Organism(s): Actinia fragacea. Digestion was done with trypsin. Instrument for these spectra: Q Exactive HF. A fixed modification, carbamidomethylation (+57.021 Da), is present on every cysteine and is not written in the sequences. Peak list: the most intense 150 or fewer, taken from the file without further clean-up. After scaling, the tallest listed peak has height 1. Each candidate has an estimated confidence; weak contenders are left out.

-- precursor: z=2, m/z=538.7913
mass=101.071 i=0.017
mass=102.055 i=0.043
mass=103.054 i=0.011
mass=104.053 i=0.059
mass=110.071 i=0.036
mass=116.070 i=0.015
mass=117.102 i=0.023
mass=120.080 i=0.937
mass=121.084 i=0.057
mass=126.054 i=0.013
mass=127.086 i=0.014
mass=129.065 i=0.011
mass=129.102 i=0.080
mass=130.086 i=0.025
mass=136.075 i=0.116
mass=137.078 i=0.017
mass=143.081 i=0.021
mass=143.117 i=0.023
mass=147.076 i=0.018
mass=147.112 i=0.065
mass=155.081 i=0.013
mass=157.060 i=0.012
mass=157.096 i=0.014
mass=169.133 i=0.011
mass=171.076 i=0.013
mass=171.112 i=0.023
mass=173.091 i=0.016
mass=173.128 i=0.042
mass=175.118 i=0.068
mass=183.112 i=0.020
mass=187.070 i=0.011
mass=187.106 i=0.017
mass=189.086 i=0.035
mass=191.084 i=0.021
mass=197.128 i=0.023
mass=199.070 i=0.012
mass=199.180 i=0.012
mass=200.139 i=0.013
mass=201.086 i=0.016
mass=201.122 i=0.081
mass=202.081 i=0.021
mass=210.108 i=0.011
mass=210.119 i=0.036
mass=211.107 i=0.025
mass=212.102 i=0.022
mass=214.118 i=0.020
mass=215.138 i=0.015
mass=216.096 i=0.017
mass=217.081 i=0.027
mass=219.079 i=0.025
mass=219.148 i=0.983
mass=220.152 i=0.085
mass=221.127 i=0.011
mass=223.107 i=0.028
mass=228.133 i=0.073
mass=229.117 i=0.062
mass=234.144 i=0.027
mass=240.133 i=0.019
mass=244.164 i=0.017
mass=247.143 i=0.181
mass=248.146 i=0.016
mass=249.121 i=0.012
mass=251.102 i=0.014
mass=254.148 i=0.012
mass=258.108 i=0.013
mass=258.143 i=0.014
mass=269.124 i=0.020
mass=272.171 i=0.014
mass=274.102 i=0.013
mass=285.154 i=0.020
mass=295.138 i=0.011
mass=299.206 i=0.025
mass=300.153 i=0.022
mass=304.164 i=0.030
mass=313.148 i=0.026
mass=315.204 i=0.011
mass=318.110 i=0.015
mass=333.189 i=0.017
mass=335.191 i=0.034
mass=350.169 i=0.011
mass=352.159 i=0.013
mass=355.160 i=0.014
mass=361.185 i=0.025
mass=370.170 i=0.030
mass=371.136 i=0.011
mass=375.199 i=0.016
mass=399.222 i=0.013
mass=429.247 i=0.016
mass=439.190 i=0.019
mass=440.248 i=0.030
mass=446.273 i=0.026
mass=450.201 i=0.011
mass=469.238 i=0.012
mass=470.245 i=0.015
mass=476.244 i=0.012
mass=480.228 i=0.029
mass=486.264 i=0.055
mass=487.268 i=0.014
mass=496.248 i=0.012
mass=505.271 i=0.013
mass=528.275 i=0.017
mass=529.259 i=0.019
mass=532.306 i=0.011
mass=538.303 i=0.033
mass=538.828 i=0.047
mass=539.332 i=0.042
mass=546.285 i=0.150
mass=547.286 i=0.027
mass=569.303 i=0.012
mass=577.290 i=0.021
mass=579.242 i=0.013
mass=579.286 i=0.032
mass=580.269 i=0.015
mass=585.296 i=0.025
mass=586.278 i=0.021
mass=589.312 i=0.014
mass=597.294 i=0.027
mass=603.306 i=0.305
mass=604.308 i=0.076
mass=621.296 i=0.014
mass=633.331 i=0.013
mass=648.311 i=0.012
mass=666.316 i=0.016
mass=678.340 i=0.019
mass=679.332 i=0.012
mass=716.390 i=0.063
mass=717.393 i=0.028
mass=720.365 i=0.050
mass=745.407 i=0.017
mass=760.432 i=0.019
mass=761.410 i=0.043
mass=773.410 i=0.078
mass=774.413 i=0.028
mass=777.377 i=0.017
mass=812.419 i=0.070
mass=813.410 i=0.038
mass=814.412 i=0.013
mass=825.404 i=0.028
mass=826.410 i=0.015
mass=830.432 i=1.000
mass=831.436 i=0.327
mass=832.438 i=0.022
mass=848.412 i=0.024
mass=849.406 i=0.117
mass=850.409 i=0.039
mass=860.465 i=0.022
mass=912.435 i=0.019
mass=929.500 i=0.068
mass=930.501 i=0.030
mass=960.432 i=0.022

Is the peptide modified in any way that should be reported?
No modification to report.

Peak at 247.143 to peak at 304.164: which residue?
The gap is 57.021, which matches glycine (G), residue mass 57.021.

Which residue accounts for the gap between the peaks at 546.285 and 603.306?
The distance between the peaks is 57.021, which fits the residue mass of glycine (G), 57.021.

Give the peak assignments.
120.080 immonium F; 121.084 immonium F isotope; 127.086 int(GP-CO); 129.102 y1-H2O; 130.086 y1-NH3; 143.117 int(GL-CO); 147.112 y1; 155.081 int(GP); 157.096 int(VG); 171.076 int(TS-H2O); 171.112 int(GL); 189.086 int(TS); 212.102 int(PN); 214.118 int(VGG); 216.096 int(NT); 219.148 a2; 220.152 a2 isotope; 228.133 int(GGL); 234.144 y2; 247.143 b2; 248.146 b2 isotope; 269.124 int(GPN); 285.154 int(GGLG); 295.138 int(PNT-H2O); 304.164 b3; 313.148 int(PNT); 333.189 a4; 335.191 y3; 361.185 b4; 370.170 int(GPNT); 528.275 y5-H2O; 529.259 y5-NH3; 546.285 y5; 547.286 y5 isotope; 585.296 y6-H2O; 586.278 y6-NH3; 603.306 y6; 604.308 y6 isotope; 716.390 y7; 717.393 y7 isotope; 773.410 y8; 774.413 y8 isotope; 812.419 y9-H2O; 813.410 y9-NH3; 814.412 y9-NH3 isotope; 830.432 y9; 831.436 y9 isotope; 832.438 y9 2nd isotope; 929.500 y10; 930.501 y10 isotope

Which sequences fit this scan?
FVGGLGPNTSK
Confidence: 99%
Also possible: none in contention

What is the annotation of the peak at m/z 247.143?
The ion b2 gives the peak at m/z 247.143; it corresponds to the first 2 residues (FV), charge 1+.

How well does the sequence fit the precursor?
By calculation the m/z is 538.7904, which means an error of +1.7 ppm.

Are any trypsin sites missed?
Missed sites: 0.